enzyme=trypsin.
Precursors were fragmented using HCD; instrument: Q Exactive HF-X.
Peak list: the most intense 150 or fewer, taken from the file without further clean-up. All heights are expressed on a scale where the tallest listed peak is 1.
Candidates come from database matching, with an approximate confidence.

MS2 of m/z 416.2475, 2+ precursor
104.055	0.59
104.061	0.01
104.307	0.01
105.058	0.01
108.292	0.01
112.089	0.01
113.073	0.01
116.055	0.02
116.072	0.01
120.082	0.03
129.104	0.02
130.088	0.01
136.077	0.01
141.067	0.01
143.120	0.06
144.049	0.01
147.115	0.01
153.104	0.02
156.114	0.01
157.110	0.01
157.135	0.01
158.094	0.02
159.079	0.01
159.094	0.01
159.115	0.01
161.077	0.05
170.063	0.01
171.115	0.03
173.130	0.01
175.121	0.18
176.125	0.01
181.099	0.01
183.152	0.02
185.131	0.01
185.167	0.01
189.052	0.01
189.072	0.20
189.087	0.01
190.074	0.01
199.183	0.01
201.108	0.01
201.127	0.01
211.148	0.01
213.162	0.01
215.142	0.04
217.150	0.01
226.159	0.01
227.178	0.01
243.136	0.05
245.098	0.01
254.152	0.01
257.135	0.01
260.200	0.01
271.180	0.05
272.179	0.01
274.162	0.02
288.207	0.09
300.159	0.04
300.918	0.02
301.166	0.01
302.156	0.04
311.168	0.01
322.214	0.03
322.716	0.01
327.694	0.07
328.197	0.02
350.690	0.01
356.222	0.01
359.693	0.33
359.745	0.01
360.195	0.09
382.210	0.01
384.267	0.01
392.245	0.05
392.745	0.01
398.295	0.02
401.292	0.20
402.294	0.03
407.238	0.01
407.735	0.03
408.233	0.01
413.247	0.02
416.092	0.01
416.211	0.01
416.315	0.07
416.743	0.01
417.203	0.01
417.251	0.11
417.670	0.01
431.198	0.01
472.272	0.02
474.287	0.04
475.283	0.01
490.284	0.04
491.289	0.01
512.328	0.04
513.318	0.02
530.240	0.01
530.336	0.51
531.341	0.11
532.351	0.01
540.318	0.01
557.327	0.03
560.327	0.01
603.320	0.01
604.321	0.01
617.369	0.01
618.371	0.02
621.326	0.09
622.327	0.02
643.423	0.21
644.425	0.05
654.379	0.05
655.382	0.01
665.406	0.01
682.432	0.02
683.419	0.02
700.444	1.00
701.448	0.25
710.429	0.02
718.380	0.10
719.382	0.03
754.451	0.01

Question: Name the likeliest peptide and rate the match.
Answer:
1. MGIEILR - 99%

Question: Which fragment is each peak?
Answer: imm. M at 104.055; imm. M M+1 at 105.058; imm. R-NH3 at 112.089; int GI-CO at 143.120; y1-H2O at 157.110; y1-NH3 at 158.094; a2 at 161.077; int GI at 171.115; y1 at 175.121; y1 M+1 at 176.125; b2 at 189.072; b2 M+1 at 190.074; int IL-CO at 199.183; int IE-CO at 215.142; int IL at 227.178; int IE at 243.136; y2-NH3 at 271.180; a3 at 274.162; y2 at 288.207; int GIE at 300.159; int GIE M+1 at 301.166; b3 at 302.156; y5++ at 322.214; y5++ M+1 at 322.716; int IEI at 356.222; y3-NH3 at 384.267; y3 at 401.292; y3 M+1 at 402.294; p-H2O++ at 407.238; p-NH3++ at 407.735; p-NH3++ M+1 at 408.233; int GIEI at 413.247; b4 at 431.198; y4-H2O at 512.328; y4 at 530.336; y4 M+1 at 531.341; y5 at 643.423; y5 M+1 at 644.425; y6-H2O at 682.432; y6-NH3 at 683.419; y6 at 700.444; y6 M+1 at 701.448

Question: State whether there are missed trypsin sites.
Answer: No missed cleavages.

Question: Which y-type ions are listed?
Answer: y1, y2, y3, y4, y5 and y6.